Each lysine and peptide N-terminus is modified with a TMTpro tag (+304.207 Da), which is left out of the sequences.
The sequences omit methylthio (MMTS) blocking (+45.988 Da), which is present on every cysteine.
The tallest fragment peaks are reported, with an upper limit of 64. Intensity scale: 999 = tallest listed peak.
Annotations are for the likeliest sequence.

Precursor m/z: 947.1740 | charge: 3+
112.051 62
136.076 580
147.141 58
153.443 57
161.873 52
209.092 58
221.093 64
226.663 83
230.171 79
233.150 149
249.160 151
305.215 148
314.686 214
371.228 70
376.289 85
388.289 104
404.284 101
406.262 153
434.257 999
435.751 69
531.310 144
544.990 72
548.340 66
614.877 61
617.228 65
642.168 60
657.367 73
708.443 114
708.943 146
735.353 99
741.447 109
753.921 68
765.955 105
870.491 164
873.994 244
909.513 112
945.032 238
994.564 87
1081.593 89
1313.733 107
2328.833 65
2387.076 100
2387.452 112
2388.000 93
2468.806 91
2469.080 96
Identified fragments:
- 136.076: immonium Y
- 221.093: int(GY)
- 233.150: y2
- 305.215: cleaved tag
- 406.262: a1
- 434.257: b1
- 531.310: b2
- 548.340: int(KD)
- 708.443: b7++
- 708.943: b7++ 13C
- 741.447: b4
- 765.955: b8++
- 870.491: b5
- 873.994: b10++
- 909.513: b11++
- 945.032: b12++
- 994.564: b13++
Hits:
#1 EPPLELKDTDAAVGDNIGYIT (0.99)
Mods: only the fixed ones | Chemical formula: C114[13C]14H205N25[15N]4O42 | Theoretical neutral mass: 2838.5148 Da | Share of listed intensity explained: 59% | Bond coverage: 11 of 20 | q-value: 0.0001 | Protein: Actin-related protein 2/3 complex subunit 2 (ARPC2, O15144) | Position in protein: 204-224 | Organism: Homo sapiens | Specificity: one end was not made by the enzyme | Order not shown by the fragments: P3-L4, L6-K7, T9-D10, G14-Y19, I20-T21

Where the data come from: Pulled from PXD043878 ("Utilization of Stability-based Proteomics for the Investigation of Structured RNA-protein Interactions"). Material from Homo sapiens was analysed. Conditions of this sample: strain: LNCaP; material: nuclear lysate. Protease: trypsin. The peptide ions were fragmented by HCD; the mass spectrometer was Orbitrap Exploris 480.